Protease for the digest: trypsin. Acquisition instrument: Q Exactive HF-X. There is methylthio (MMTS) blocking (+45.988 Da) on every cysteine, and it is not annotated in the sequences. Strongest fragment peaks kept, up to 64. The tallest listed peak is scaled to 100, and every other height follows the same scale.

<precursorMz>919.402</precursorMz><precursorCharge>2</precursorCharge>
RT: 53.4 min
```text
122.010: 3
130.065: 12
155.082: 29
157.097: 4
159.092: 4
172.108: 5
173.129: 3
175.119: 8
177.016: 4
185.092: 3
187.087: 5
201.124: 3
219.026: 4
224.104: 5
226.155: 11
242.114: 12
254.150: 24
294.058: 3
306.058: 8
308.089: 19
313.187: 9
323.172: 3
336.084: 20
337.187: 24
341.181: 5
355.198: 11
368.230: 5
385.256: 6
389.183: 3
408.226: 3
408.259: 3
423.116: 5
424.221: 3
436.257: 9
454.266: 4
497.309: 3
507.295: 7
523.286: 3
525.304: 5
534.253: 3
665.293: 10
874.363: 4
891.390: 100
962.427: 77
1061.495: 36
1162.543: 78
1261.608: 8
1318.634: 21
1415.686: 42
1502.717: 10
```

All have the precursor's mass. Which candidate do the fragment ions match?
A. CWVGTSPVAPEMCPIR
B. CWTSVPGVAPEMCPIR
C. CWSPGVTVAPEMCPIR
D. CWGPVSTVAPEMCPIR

CWSPGVTVAPEMCPIR, candidate C. Ion matches (b and y): 9 for A, 9 for B, 14 for C and 10 for D.

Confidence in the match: very high
Peak labels:
122.010: a1
155.082: internal-PG
157.097: internal-GV
159.092: imm W
173.129: internal-VT-CO
175.119: y1
185.092: internal-SP
201.124: internal-VT
224.104: internal-SPG-H2O
242.114: internal-SPG
254.150: internal-PGV
308.089: a2
336.084: b2
341.181: internal-SPGV
355.198: internal-PGVT
368.230: y3-NH3
385.256: y3
423.116: b3
454.266: internal-PGVTV
525.304: internal-PGVTVA
534.253: y4
665.293: y5
874.363: y7-NH3
891.390: y7
962.427: y8
1061.495: y9
1162.543: y10
1261.608: y11
1318.634: y12
1415.686: y13
1502.717: y14